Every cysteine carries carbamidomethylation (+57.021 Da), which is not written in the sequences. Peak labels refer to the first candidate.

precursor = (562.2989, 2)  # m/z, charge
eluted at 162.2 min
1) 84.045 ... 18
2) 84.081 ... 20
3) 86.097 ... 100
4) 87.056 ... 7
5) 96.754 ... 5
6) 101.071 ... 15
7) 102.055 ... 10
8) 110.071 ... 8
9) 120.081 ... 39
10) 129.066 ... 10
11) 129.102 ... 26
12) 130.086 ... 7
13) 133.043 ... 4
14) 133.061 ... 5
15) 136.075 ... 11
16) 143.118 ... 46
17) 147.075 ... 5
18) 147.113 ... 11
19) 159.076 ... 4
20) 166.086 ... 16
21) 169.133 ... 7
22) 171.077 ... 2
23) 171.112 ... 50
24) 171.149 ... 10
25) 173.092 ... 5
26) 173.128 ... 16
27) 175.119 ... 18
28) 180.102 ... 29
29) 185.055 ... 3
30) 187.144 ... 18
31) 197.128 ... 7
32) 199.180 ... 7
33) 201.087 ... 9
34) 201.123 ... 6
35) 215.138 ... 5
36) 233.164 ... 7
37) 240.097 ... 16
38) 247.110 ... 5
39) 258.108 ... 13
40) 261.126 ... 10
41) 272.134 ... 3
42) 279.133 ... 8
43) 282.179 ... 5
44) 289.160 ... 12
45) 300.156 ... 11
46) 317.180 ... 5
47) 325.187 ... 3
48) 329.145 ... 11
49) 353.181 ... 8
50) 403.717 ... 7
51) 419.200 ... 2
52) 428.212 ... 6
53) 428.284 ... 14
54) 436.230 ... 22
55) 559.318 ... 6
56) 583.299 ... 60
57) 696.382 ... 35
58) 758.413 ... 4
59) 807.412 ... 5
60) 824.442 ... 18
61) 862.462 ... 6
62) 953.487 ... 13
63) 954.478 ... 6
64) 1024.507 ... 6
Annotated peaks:
m/z 175.119: y(1) +R
m/z 289.160: y(2) +N
m/z 436.230: y(3) +F
m/z 583.299: y(4) +F
m/z 696.382: y(5) +I
m/z 824.442: y(6) +Q
m/z 953.487: y(7) +E
m/z 171.112: b(2) +VA
m/z 300.156: b(3) +E
m/z 428.212: b(4) +Q
m/z 272.134: y(2)-17
m/z 419.200: y(3)-17
m/z 807.412: y(6)-17
m/z 143.118: a(2)
m/z 173.092: internal AE-28
m/z 201.087: internal AE
m/z 240.097: internal EQ-18
m/z 258.108: internal EQ
m/z 329.145: internal AEQ
m/z 84.045: E-18 immonium
m/z 86.097: L/I immonium
m/z 87.056: N immonium
m/z 101.071: Q immonium
m/z 102.055: E immonium
m/z 120.081: F immonium
Matches:
- VAEQIFFNR | very high, 99%
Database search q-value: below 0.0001
Protein match: AAA+ ATPase domain-containing protein (TRIADDRAFT_30182, B3S6M8)
Position in protein: 626-634
Precursor neutral mass: 1122.583 Da

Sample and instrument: The biological source of the sample is Trichoplax sp. H2. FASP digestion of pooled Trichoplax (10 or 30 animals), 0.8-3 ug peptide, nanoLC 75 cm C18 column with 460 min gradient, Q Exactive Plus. Conditions of this sample: material: whole animals. Proteins were subjected to digestion with trypsin. Fragmentation used: HCD.